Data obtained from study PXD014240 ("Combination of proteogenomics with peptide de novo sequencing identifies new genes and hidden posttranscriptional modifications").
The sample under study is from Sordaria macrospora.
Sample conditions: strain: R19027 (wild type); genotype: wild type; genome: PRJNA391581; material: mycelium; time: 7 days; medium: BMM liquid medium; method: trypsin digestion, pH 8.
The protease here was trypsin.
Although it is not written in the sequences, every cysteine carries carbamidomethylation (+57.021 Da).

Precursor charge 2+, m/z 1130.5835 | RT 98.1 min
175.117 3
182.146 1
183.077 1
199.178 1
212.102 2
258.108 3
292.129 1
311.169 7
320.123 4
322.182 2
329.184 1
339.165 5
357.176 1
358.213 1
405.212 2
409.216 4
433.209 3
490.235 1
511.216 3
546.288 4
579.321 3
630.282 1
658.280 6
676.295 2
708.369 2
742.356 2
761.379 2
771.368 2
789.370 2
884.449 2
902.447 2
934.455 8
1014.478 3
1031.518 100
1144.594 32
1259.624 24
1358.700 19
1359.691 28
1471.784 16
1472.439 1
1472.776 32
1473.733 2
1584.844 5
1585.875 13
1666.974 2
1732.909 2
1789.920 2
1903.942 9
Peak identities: {"175.117": "y1", "183.077": "b2-H2O", "258.108": "b3", "320.123": "int(N(deam)GF)", "322.182": "y2", "339.165": "b4-H2O", "357.176": "b4", "405.212": "int(AVSF)", "409.216": "y3", "433.209": "int(N(deam)GFI)", "511.216": "b6-H2O", "579.321": "y5", "658.280": "b7-H2O", "676.295": "b7", "708.369": "y6", "761.379": "a8", "771.368": "b8-H2O", "789.370": "b8", "884.449": "b9-H2O", "902.447": "b9", "934.455": "y8", "1014.478": "y9-NH3", "1031.518": "y9", "1144.594": "y10", "1259.624": "y11", "1358.700": "y12", "1471.784": "y13", "1584.844": "y14", "1903.942": "y17"}
Proposed peptide: EAGVN(deam)GFIIVDLPPEEAVSFR 0.55